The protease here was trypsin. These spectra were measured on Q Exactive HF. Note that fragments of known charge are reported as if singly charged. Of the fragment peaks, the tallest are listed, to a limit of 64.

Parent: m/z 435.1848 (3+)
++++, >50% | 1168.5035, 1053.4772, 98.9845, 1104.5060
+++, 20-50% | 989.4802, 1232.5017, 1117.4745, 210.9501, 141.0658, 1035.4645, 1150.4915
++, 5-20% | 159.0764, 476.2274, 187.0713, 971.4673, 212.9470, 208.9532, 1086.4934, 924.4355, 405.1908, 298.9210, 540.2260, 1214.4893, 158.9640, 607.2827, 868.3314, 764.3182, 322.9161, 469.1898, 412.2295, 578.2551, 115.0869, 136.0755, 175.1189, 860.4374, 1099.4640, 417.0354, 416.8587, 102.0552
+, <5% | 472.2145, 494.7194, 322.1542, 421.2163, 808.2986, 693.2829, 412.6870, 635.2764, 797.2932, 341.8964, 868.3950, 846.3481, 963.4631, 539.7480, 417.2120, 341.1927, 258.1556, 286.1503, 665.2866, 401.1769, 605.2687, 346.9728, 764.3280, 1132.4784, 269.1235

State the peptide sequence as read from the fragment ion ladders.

The precursor at m/z 435.1848, charge 3+, has a neutral mass of 1302.533 Da.

y ions, from the C-terminus, starting at water plus a proton (19.018):
y1 175.1189: +156.1011 = R
y2 322.1542: +147.0353 = M(+15.99)
y3 469.1898: +147.0356 = M(+15.99)
y4 540.2260: +71.0362 = A
y? 1117.4745: +577.2485 = a gap that this step does not resolve
y? 1232.5017: +115.0272 = D
Difference between MH+ and the last y ion: 71.04 = A

b series (read from the N-terminus; start 1.007, a proton):
b? 187.0713: +186.0640 = a gap, perhaps W, or A + D, or E + G
b? 472.2145: +285.1432 = a gap, perhaps E + R, or V + W
b? 635.2764: +163.0619 = Y
b? 764.3182: +129.0418 = E

Putting the steps together: AD[gap 285.1432]YEAM(+15.99)M(+15.99)R. This is not a full sequence.

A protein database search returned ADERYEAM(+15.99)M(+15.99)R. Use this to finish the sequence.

- ER: calculated 285.144, observed 285.1432
Total: 1302.533 Da calculated, 1302.533 Da from the precursor.

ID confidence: 0.99
Matched peaks:
175.1189 y1
322.1542 y2
469.1898 y3
540.2260 y4
494.7194 y7 2+
1117.4745 y8
1232.5017 y9
187.0713 b2
472.2145 b4
635.2764 b5
764.3182 b6
258.1556 y2-CH4SO
405.1908 y3-CH4SO
476.2274 y4-CH4SO
605.2687 y5-CH4SO
924.4355 y7-CH4SO
1053.4772 y8-CH4SO
1099.4640 y8-H2O
1168.5035 y9-CH4SO
1214.4893 y9-H2O
159.0764 a2
607.2827 a5
401.1769 int DER
578.2551 int ERYE
102.0552 immonium E
136.0755 immonium Y